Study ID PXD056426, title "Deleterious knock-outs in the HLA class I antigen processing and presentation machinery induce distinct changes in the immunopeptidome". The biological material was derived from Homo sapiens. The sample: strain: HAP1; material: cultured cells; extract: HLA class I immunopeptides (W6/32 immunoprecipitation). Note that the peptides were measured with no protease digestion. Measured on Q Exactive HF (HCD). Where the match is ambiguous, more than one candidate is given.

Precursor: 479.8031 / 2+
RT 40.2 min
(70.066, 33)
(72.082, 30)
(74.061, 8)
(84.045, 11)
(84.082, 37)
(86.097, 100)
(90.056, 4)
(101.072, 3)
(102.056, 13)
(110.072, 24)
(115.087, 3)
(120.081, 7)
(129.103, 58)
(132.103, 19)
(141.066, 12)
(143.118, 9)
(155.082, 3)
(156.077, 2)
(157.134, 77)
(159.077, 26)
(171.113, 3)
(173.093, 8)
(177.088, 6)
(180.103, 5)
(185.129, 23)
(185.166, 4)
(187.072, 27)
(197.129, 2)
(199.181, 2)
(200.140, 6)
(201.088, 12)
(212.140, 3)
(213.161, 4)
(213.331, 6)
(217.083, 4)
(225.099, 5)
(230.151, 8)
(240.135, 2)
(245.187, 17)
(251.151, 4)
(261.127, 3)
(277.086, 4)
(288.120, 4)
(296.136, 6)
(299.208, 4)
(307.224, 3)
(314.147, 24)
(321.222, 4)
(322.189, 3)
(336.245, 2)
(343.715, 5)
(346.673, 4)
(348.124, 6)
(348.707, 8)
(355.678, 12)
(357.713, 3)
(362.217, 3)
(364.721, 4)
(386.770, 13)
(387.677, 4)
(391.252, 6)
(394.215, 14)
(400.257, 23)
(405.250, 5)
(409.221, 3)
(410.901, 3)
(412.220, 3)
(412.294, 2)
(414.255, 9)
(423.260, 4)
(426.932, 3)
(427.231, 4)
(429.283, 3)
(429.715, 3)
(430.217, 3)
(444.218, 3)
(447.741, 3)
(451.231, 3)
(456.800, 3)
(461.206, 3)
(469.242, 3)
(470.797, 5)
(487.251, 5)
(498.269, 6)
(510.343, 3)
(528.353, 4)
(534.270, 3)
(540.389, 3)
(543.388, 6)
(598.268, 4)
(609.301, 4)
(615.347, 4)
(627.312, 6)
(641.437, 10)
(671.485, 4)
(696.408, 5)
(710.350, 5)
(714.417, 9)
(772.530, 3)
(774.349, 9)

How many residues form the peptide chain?
9 amino acid residues.

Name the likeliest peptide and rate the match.
GETKAKVLL - 99%

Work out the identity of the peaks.
86.097 imm. L/I
84.082 imm. K-17
72.082 imm. V
187.072 b2
159.077 a2
132.103 y1
245.187 y2
386.770 y7^2
102.056 imm. E
84.045 imm. E-18
414.255 b8^2
714.417 b7
348.707 b7-18^2
74.061 imm. T
543.388 y5
696.408 b7-18
405.250 b8-18^2
487.251 b5
470.797 precursor-18^2
615.347 b6
299.208 AKV internal
671.485 y6
288.120 b3
772.530 y7
469.242 b5-18
357.713 b7^2
429.283 TKAK internal
412.294 AKVL internal
336.245 y6^2

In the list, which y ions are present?
y1, y2, y5, y6 and y7.

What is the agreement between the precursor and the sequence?
The expected m/z is 479.8002, making the error +6.0 ppm.

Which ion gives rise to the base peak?
The ion imm. L/I accounts for m/z 86.097: the immonium ion of leucine or isoleucine.